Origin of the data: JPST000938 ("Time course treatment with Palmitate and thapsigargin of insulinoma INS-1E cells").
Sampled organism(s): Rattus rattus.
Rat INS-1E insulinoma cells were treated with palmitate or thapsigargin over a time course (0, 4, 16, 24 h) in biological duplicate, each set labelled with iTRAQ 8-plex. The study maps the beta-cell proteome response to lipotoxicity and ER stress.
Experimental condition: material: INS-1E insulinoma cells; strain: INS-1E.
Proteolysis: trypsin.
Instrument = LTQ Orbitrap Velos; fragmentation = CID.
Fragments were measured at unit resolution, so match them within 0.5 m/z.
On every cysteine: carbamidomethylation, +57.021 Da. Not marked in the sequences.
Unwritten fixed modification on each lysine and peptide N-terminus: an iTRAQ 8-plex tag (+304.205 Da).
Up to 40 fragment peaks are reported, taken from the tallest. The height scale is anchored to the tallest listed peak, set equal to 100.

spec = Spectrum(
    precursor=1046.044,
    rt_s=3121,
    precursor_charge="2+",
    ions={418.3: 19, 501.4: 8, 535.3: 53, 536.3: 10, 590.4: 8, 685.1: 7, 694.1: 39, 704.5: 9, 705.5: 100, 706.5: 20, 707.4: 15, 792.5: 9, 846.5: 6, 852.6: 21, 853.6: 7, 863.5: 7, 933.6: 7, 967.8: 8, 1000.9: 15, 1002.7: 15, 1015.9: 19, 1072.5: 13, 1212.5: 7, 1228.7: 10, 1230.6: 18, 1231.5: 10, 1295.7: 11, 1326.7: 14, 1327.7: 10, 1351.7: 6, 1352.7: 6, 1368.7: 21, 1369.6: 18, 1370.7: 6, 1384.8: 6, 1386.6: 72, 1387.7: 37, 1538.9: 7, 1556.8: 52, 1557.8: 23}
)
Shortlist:
1. LTADSPIPERGDLSCR | 99%
Molecular formula: C80[13C]7H147N26[15N]O30S | Matched intensity: 74% | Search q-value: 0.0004 | Protein: Exostosin glycosyltransferase 2 (Ext2, A0A0G2KAH7) | Precursor neutral mass: 2090.073 Da | Residues the ladder does not order: T2-A3, P6-I7, P8-E9, G11-D12, L13-R16
Fragment ions:
ion	m/z
y4	535.3
y6	707.4
y7	863.5
y12	1386.6
y12++	694.1
b1	418.3
b3	590.4
b4	705.5
b5	792.5
b7	1002.7
b9	1228.7
b10	1384.8
b12	1556.8
y7-NH3	846.5
y9-NH3	1072.5
y12-H2O	1368.7
y12-H2O++	685.1
b2-H2O	501.4
b12-H2O	1538.9
y4 13C	536.3
b4 13C	706.5
y12 13C	1387.7
b12 13C	1557.8